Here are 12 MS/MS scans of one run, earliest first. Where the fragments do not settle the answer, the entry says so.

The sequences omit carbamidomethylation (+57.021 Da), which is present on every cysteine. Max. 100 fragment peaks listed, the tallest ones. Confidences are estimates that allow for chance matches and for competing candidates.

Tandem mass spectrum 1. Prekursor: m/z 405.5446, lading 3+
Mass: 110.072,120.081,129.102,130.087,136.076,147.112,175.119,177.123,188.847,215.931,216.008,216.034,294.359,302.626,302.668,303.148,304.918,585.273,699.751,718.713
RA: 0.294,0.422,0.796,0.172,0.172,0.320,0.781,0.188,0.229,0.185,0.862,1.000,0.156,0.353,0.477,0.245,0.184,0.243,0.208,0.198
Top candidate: none found

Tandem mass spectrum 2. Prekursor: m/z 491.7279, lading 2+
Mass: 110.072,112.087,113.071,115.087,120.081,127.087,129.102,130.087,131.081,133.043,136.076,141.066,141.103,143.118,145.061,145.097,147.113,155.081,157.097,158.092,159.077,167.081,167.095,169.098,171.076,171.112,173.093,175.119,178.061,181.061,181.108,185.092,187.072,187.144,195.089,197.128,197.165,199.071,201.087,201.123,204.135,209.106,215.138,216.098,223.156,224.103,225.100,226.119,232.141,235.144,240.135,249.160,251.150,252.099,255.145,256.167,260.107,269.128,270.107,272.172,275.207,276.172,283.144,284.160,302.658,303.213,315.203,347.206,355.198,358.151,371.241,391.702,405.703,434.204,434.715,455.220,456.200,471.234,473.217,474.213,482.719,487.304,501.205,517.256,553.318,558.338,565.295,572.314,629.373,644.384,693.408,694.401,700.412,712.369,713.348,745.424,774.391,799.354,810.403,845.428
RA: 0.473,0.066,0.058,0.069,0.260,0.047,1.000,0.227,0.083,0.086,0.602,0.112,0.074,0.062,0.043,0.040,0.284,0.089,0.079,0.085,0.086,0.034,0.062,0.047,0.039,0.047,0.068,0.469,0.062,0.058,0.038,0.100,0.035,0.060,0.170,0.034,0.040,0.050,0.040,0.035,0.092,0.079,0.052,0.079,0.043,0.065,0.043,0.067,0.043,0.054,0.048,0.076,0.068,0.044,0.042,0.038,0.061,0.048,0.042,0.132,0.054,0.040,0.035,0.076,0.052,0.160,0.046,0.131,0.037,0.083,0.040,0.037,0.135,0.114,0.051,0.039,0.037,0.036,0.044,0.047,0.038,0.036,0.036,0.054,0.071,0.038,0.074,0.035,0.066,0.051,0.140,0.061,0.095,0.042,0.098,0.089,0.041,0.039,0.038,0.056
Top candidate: DGPCMFKK
Certainty: 0.80
Close rivals: something unlisted, 0.20
Peak assignments: 120.081 imm. F | 129.102 y1-H2O | 130.087 y1-NH3 | 133.043 imm. C(cam) | 145.061 a2 | 147.113 y1 | 252.099 b3-H2O | 270.107 b3 | 275.207 y2 | 405.703 y6^2+ | 482.719 precursor-H2O^2+ | 553.318 y4 | 713.348 y5 | 810.403 y6

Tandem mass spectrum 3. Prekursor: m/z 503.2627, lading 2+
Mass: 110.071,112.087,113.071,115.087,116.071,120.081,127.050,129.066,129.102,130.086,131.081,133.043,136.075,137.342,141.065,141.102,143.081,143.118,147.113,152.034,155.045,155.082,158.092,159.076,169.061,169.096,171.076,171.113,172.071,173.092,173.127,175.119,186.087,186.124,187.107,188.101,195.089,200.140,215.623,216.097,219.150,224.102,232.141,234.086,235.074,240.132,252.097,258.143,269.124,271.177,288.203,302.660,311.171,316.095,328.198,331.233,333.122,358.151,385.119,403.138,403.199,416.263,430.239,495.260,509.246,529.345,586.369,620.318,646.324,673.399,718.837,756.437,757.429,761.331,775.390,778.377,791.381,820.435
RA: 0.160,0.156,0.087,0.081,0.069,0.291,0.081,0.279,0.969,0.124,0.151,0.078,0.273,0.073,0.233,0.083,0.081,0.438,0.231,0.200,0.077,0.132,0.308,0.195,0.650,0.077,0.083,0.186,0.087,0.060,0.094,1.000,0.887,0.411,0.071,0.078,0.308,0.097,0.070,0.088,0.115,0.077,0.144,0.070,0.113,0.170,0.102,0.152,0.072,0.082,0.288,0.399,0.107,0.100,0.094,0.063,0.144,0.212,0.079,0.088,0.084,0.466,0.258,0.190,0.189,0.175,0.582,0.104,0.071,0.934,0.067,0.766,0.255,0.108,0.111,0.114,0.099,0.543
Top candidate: GQM(+15.99)SGIQLR
Certainty: 0.99
PTMs: oxidation on M3; Theoretical neutral mass: 1004.5073 Da
Peak assignments: 112.087 imm. R-NH3 | 158.092 a2 | 169.061 b2-NH3 | 175.119 y1 | 186.087 b2 | 240.132 int SGI-H2O | 258.143 int SGI | 269.124 b3-CH4SO | 271.177 y2-NH3 | 288.203 y2 | 316.095 b3-NH3 | 328.198 y6-H2O^2+ | 333.122 b3 | 416.263 y3 | 529.345 y4 | 586.369 y5 | 673.399 y6 | 756.437 y7-CH4SO | 820.435 y7

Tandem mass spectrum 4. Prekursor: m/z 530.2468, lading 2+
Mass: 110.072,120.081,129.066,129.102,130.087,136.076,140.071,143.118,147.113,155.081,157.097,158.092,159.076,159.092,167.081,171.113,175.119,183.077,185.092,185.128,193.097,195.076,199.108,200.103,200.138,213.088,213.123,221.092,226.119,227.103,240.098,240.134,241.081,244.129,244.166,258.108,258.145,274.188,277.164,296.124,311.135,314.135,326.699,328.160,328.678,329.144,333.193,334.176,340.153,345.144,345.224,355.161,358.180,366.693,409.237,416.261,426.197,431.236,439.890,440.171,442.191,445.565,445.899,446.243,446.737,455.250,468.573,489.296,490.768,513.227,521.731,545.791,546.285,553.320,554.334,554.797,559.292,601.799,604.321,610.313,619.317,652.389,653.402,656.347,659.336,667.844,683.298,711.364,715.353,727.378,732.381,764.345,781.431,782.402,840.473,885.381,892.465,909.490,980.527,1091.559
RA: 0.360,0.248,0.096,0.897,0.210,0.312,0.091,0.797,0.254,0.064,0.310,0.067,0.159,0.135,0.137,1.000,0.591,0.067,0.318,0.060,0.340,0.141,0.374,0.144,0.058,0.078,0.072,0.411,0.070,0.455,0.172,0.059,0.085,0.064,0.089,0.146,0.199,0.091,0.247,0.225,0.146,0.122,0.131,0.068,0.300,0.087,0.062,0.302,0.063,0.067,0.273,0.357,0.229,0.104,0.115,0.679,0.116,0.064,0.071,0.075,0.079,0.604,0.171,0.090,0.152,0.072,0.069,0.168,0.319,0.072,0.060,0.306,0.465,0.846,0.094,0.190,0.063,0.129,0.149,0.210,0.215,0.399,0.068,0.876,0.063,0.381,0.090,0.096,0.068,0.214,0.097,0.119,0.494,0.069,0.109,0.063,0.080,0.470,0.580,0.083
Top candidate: (-17.03)-QTDQDRWK
Certainty: 0.90
PTMs: cyclisation to pyroglutamate on the N-terminus; Theoretical neutral mass: 1058.4781 Da
Peak assignments: 129.102 y1-H2O | 130.087 y1-NH3 | 147.113 y1 | 159.092 imm. W | 185.092 a2 | 195.076 b2-H2O | 213.088 b2 | 333.193 y2 | 358.180 y5-NH3^2+ | 366.693 y5^2+ | 489.296 y3 | 521.731 precursor-NH3^2+ | 604.321 y4 | 715.353 y5-NH3 | 732.381 y5

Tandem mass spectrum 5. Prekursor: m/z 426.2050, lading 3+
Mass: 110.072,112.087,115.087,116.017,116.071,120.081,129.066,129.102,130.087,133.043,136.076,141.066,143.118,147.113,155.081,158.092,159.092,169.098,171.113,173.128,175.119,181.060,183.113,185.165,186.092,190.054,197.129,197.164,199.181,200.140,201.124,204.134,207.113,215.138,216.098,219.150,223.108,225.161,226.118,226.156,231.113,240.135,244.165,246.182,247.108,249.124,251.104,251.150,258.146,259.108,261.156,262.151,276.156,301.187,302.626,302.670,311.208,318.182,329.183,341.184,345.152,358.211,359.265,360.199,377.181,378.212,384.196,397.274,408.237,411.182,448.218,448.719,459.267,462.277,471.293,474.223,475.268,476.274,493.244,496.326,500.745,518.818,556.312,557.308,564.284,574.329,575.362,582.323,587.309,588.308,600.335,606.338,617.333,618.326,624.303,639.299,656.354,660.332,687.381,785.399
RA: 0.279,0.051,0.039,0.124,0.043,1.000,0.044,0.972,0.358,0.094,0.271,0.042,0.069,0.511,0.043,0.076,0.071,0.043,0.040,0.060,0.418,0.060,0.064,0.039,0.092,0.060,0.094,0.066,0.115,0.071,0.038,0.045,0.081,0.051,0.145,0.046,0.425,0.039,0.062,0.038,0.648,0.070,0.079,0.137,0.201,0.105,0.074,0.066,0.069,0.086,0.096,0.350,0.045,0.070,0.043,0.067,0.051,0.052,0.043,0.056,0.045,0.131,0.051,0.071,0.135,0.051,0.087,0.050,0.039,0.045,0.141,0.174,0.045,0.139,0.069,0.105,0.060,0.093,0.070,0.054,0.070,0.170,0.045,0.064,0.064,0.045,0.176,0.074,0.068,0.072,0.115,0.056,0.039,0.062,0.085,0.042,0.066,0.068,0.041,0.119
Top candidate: EFSQECHLVK
Certainty: 0.98
PTMs: only the fixed ones; Theoretical neutral mass: 1275.5918 Da
Peak assignments: 110.072 imm. H | 120.081 imm. F | 129.102 y1-H2O | 130.087 y1-NH3 | 133.043 imm. C(cam) | 147.113 y1 | 246.182 y2 | 249.124 a2 | 259.108 b2-H2O | 359.265 y3 | 384.196 y6-H2O^2+ | 411.182 int CHL | 448.719 y7-NH3^2+ | 496.326 y4 | 500.745 y8^2+ | 656.354 y5 | 785.399 y6

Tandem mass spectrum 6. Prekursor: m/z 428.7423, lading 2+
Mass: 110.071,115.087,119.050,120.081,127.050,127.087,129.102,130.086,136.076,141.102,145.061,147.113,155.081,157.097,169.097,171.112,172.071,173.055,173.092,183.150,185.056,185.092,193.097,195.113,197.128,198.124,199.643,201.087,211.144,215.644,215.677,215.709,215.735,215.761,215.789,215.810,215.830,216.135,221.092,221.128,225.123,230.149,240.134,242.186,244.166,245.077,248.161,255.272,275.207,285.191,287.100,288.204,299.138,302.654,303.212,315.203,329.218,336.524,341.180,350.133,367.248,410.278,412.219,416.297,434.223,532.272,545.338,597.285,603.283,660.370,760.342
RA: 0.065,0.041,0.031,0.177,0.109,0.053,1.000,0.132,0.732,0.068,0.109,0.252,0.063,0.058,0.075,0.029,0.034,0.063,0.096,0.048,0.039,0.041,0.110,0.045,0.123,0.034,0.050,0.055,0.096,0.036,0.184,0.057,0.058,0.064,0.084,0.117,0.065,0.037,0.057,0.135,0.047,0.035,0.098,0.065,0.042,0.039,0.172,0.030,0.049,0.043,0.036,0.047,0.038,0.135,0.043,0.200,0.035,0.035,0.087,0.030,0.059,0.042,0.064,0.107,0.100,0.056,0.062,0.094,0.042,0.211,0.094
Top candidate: unknown

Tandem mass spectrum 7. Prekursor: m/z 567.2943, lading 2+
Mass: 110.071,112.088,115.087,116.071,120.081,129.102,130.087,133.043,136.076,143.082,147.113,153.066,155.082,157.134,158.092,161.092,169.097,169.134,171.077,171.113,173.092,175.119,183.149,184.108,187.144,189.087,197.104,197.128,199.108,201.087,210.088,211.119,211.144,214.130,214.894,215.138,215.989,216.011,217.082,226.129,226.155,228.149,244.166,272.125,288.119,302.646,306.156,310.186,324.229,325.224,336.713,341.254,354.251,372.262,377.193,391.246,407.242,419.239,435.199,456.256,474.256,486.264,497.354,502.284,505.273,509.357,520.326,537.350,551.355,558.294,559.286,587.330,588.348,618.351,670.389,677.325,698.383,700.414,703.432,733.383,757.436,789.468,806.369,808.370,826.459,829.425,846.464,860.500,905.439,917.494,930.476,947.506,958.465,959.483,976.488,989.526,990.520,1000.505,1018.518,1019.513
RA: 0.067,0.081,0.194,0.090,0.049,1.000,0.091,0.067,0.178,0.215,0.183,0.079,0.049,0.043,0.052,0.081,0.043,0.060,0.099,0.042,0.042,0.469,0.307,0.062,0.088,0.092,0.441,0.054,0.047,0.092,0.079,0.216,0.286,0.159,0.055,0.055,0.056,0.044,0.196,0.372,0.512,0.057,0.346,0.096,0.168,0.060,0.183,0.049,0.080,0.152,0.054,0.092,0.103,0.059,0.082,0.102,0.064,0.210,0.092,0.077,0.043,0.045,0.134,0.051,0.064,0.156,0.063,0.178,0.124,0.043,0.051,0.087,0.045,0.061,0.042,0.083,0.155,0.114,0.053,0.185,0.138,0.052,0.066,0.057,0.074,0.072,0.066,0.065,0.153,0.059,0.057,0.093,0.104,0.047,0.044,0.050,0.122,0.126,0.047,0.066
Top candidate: TDAIDLSKDR
Certainty: 0.90
PTMs: none; Theoretical neutral mass: 1132.5724 Da
Peak assignments: 112.088 imm. R-NH3 | 158.092 y1-NH3 | 175.119 y1 | 189.087 a2 | 217.082 b2 | 288.119 b3 | 505.273 y4 | 558.294 precursor-H2O^2+ | 618.351 y5 | 733.383 y6 | 846.464 y7
Another precursor seems to contribute: ARVELEMER (2+, m/z 566.79): 435.199 y3 | 456.256 b4 | 677.325 y5 | 698.383 b6 | 806.369 y6 | 829.425 b7 | 905.439 y7 | 958.465 b8

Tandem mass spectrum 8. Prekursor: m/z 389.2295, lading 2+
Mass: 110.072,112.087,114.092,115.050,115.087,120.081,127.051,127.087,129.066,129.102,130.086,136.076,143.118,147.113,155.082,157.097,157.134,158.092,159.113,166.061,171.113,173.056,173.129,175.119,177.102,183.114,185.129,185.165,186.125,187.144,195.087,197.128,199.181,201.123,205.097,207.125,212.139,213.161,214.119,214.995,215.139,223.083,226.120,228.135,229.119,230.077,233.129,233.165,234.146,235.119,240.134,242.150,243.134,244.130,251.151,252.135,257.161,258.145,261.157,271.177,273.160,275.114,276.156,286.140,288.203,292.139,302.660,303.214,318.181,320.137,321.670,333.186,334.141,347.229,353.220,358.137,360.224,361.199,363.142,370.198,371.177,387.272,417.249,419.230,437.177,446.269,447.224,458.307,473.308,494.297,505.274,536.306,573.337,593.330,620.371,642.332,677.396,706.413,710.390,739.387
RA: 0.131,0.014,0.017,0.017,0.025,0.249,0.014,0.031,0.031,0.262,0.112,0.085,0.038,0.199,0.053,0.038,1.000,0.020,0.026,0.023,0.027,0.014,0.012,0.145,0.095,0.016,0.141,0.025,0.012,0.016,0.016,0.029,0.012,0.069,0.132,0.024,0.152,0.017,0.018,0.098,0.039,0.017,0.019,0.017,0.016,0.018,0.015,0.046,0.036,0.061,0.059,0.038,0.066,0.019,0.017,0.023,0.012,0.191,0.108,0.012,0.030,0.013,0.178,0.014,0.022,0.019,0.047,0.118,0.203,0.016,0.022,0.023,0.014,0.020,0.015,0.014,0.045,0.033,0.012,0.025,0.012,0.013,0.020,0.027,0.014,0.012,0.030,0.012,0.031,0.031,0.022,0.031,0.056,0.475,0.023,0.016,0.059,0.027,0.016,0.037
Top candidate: AIGFIEK
Certainty: 0.65
Close rivals: something unlisted, 0.35
Peak assignments: 120.081 imm. F | 129.102 y1-H2O | 130.086 y1-NH3 | 143.118 int IG-CO | 147.113 y1 | 157.134 a2 | 171.113 int IG | 177.102 int GF-CO | 185.129 b2 | 205.097 int GF | 215.139 int IE-CO | 242.150 b3 | 243.134 int IE | 258.145 y2-H2O | 276.156 y2 | 318.181 int IGF | 447.224 int GFIE | 536.306 y4 | 593.330 y5 | 706.413 y6
Another precursor seems to contribute: VGFLVNK (2+, m/z 388.74): 157.097 b2 | 261.157 y2 | 360.224 y3 | 417.249 b4 | 473.308 y4 | 677.396 y6

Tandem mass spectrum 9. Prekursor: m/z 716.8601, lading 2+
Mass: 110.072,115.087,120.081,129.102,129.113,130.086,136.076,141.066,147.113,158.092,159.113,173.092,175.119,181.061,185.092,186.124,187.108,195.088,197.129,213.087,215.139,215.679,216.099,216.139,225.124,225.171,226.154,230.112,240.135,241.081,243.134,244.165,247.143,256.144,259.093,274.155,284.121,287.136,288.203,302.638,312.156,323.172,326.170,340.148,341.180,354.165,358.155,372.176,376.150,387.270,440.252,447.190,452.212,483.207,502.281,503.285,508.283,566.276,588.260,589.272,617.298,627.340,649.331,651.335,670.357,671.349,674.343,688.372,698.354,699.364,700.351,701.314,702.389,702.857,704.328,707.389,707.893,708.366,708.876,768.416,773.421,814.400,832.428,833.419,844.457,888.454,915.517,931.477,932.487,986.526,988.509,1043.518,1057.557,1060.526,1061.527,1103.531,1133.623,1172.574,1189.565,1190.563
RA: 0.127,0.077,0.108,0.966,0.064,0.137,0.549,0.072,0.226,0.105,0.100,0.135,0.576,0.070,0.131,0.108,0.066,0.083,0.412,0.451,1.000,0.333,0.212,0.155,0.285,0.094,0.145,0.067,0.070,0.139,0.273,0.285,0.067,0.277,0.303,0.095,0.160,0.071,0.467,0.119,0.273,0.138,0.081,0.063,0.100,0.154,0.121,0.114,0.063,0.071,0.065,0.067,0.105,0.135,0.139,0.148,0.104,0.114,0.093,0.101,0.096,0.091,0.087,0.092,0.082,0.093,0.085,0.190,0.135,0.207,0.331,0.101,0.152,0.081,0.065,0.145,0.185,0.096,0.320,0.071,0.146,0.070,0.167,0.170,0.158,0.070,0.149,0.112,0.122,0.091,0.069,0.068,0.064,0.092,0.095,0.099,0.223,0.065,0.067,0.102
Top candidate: LDM(+15.99)AAAAAGGVTNVR
Certainty: 0.65
Close rivals: something unlisted, 0.35
Peak assignments: 129.113 imm. R | 158.092 y1-NH3 | 175.119 y1 | 312.156 b3-CH4SO | 376.150 b3 | 447.190 b4 | 589.272 b6 | 702.389 y7 | 773.421 y8 | 844.457 y9 | 915.517 y10 | 986.526 y11 | 1057.557 y12

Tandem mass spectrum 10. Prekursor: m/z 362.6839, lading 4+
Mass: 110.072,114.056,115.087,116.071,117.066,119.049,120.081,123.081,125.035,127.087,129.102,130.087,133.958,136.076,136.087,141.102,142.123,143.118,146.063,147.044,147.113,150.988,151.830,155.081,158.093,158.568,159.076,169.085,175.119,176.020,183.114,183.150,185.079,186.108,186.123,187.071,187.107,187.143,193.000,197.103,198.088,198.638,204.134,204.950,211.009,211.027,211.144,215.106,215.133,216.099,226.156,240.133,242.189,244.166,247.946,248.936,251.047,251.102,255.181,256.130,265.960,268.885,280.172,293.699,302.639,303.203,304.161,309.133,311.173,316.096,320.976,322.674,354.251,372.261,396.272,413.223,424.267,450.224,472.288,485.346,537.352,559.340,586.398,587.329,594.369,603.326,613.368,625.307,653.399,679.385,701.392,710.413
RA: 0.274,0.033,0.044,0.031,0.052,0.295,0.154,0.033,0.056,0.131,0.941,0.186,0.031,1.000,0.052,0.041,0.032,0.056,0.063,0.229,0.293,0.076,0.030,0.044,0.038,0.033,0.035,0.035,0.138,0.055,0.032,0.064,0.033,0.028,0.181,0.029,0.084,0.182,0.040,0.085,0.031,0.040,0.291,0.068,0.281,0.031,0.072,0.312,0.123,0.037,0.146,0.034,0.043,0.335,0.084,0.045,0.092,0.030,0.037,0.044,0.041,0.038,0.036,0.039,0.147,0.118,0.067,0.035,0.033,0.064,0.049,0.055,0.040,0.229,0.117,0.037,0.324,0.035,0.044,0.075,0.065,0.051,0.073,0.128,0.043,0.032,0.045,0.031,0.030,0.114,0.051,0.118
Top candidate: none found

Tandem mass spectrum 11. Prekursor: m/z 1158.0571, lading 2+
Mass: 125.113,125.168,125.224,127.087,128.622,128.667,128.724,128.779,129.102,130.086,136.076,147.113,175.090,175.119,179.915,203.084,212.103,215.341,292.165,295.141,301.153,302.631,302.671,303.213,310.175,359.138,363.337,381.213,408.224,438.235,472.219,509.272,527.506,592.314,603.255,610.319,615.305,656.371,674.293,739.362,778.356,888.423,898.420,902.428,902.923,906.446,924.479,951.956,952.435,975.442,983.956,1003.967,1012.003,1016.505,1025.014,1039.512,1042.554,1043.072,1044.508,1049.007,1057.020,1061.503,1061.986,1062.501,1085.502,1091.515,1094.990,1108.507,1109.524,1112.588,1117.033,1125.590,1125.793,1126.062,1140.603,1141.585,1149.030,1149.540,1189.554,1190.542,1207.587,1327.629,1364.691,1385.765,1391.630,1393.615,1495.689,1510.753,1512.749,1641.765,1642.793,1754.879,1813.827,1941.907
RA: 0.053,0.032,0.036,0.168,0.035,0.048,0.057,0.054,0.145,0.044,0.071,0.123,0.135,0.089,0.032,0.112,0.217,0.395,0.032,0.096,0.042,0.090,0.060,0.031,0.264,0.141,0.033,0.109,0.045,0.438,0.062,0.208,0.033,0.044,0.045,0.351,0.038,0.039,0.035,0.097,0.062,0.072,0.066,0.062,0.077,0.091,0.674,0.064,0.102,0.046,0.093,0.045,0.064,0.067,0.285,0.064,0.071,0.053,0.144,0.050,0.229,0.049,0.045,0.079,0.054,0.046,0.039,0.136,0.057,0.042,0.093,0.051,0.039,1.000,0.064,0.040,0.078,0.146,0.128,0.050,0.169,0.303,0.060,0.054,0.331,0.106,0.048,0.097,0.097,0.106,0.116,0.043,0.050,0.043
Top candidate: AMPNM(+15.99)LMFRPADGKETAGAYK
Certainty: 0.95
PTMs: oxidation on M5; Theoretical neutral mass: 2314.0908 Da
Peak assignments: 129.102 y1-H2O | 130.086 y1-NH3 | 136.076 imm. Y | 147.113 y1 | 175.090 a2 | 203.084 b2 | 292.165 y2-H2O | 310.175 y2 | 359.138 int PNM(+15.99) | 381.213 y3 | 438.235 y4 | 472.219 int PNM(+15.99)L | 509.272 y5 | 592.314 y6-H2O | 610.319 y6 | 674.293 b6 | 739.362 y7 | 924.479 y9 | 1025.014 y19-CH4SO^2+ | 1039.512 y10 | 1044.508 b9-CH4SO | 1057.020 y19^2+ | 1108.507 b9 | 1149.540 precursor-NH3^2+ | 1207.587 y12 | 1327.629 b12-CH4SO | 1391.630 b12 | 1510.753 y14 | 1512.749 b14-CH4SO | 1754.879 y16

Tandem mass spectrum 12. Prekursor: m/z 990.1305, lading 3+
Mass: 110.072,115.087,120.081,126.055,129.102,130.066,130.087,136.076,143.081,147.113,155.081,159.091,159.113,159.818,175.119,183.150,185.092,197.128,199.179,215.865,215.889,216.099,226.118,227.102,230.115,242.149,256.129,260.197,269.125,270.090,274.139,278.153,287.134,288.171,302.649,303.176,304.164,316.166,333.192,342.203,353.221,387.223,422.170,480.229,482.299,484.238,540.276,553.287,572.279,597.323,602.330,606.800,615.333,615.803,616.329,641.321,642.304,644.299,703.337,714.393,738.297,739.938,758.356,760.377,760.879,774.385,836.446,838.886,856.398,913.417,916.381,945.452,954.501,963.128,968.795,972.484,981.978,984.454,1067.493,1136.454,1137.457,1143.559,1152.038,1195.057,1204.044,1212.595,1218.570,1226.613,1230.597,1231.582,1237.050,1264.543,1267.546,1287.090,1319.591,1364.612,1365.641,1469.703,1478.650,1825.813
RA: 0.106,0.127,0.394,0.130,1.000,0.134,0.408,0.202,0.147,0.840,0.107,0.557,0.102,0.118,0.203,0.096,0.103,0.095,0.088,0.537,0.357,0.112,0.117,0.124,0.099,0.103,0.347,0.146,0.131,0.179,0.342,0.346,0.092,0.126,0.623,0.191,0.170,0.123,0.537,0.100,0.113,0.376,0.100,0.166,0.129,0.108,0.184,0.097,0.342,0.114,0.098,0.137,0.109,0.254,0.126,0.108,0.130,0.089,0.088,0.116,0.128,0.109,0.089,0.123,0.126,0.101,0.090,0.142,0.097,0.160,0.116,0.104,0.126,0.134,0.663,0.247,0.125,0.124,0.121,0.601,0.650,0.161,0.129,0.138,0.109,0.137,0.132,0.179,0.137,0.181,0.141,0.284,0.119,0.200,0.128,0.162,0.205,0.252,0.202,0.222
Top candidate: VGFVFREHGNSPGYYDGRYWTM(+15.99)WK
Certainty: 0.90
PTMs: oxidation on M22; Theoretical neutral mass: 2967.3551 Da
Peak assignments: 110.072 imm. H | 120.081 imm. F | 129.102 a2 | 130.087 y1-NH3 | 136.076 imm. Y | 147.113 y1 | 159.091 imm. W | 304.164 b3 | 316.166 y2-NH3 | 333.192 y2 | 480.229 y3 | 572.279 b10^2+ | 606.800 b11-H2O^2+ | 615.803 b11^2+ | 774.385 b14^2+ | 913.417 b16^2+ | 954.501 b8-H2O | 968.795 precursor-CH4SO^3+ | 984.454 precursor-NH3^3+ | 1143.559 b10 | 1212.595 b11-H2O | 1230.597 b11 | 1825.813 b16

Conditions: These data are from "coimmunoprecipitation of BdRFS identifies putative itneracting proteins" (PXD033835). Source species: Brachypodium distachyon. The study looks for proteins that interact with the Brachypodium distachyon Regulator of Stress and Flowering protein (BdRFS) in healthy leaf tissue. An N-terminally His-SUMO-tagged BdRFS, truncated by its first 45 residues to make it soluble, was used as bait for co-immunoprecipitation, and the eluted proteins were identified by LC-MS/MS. Sample conditions: material: leaf; health: healthy; extract: co-immunoprecipitation eluate, in-gel trypsin digest. enzyme=trypsin. Fragment spectra were generated by HCD and measured on Q Exactive HF.